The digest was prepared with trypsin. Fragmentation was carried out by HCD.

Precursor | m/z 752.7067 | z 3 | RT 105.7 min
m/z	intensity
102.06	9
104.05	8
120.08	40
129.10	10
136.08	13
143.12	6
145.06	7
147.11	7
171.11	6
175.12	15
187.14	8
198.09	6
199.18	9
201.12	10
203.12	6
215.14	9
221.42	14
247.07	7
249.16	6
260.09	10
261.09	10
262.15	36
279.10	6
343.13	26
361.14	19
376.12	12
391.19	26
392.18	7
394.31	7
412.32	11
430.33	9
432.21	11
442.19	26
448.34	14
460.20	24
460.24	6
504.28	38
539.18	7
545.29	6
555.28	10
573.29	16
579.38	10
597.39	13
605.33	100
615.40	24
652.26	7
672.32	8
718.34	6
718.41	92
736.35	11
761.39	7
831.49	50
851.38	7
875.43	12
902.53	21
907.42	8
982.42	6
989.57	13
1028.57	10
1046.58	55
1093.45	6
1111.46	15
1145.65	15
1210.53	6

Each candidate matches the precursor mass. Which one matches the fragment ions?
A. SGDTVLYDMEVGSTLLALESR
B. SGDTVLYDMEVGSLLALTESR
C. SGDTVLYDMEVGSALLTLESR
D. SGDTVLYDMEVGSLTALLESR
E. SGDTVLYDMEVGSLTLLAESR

The answer is C.

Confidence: almost certain
Ion assignments: 102.06 imm. E, 104.05 imm. M, 136.08 imm. Y, 145.06 b2, 175.12 y1, 187.14 internal LT-CO, 201.12 internal TV, 215.14 internal LT, 247.07 internal DM, 260.09 b3, 261.09 internal ME, 262.15 y2, 279.10 internal YD, 343.13 b4-H2O, 361.14 b4, 376.12 internal DME, 391.19 y3, 392.18 internal LYD, 432.21 a5, 442.19 b5-H2O, 460.20 b5, 504.28 y4, 539.18 internal YDME, 545.29 a6, 555.28 b6-H2O, 573.29 b6, 605.33 y5, 718.34 b7-H2O, 718.41 y6, 736.35 b7, 831.49 y7, 851.38 b8, 902.53 y8, 982.42 b9, 989.57 y9, 1028.57 y10-H2O, 1046.58 y10, 1093.45 b10-H2O, 1111.46 b10, 1145.65 y11, 1210.53 b11